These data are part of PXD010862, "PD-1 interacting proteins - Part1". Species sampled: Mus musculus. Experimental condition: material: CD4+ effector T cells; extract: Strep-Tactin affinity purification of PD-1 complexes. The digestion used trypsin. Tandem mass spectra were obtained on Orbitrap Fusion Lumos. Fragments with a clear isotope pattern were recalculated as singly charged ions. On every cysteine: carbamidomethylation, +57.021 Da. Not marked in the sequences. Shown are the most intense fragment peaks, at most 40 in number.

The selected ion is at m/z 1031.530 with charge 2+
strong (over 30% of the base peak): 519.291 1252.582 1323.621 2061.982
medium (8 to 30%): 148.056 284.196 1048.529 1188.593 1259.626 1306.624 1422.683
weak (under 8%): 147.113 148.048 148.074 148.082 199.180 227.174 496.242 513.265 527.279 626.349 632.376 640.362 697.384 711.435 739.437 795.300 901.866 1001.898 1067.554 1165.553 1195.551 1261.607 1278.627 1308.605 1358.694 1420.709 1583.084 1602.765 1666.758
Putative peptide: IIGLDQVAGM(ox)S(fo)ETALPGAFK
Assignment confidence: 45%
Not ruled out: IIGLDQVAGM(ox)SET(fo)ALPGAFK (40%)
The peaks do not settle the modification site.
Protein match: Myosin-9 (Myh9, Q8VDD5)
Protein positions: 618-637
Observed mass: 2061.045 Da
What each peak is (best match): 519.291 -> y5, 1323.621 -> y13, 1252.582 -> y12, 1259.626 -> y13-CH4SO, 1048.529 -> y10, 1188.593 -> y12-CH4SO, 284.196 -> b3, 1422.683 -> y14, 199.180 -> a2, 632.376 -> y6, 1358.694 -> y14-CH4SO, 739.437 -> b7, 711.435 -> a7, 227.174 -> b2, 1195.551 -> y11, 640.362 -> b6, 147.113 -> y1